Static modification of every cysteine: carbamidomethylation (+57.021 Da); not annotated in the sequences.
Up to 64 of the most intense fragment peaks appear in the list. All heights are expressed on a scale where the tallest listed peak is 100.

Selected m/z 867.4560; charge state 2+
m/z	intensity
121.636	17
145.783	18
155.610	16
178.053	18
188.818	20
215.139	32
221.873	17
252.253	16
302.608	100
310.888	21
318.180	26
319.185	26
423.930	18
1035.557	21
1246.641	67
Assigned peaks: 1246.641 (y11), 215.139 (b2), 1035.557 (y9)
Possible identities:
#1 TIICPNLQVASQYAR [60%]

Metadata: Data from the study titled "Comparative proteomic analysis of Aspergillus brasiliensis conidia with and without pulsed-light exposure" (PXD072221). Sample: Aspergillus brasiliensis CBS 101740. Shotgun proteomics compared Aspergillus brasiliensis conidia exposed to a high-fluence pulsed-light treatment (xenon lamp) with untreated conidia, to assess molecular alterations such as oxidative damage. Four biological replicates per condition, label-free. Conditions of this sample: strain: CBS 101740; material: conidia; treatment: untreated control; dose: 0 J/cm2. Digestion: trypsin. The spectra were recorded on Q Exactive HF.